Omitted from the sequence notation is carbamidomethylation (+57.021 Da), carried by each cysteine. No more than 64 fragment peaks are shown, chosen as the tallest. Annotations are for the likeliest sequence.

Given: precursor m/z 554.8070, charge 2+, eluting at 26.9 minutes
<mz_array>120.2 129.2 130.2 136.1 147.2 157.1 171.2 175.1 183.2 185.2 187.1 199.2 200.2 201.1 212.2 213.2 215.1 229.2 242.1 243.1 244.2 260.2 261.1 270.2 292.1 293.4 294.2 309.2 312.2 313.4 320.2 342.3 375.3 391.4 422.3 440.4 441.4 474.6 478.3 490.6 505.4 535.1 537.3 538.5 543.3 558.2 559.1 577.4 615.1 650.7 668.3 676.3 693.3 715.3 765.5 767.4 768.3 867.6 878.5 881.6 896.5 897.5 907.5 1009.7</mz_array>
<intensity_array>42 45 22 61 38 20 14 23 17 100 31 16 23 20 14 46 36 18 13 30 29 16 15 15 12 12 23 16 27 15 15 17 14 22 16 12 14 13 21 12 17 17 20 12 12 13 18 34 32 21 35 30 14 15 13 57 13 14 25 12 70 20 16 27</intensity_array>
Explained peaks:
y1 +K: 147.2
y2 +F: 294.2
y3 +K: 422.3
y4 +D: 537.3
y5 +M: 668.3
y6 +V: 767.4
y7 +E: 896.5
y8 2+ +L: 505.4
b2 +VL: 213.2
b3 +E: 342.3
b4 +V: 441.4
y1-H2O: 129.2
y7-H2O: 878.5
a2: 185.2
immonium F: 120.2
y6 isotope: 768.3
y7 isotope: 897.5
Suggested sequence: VLEVMDKFK
Estimated confidence: very strong
Modified residues: none | Elemental formula: C51H85N11O14S | Theoretical neutral mass: 1107.5998 Da | Cleavages seen: 8 of 8 | Measured neutral mass: 1107.599 Da | Order taken from the database: none

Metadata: Biological source: Buchnera aphidicola str. APS (Acyrthosiphon pisum). The sample: strain: APS (symbiont of Acyrthosiphon pisum); material: Buchnera cells isolated from pea aphids; host: Acyrthosiphon pisum line LSR1, 4th instar. Proteins were subjected to digestion with trypsin. The instrument in this experiment was Orbitrap Fusion. Fragment tolerance: 0.5 m/z.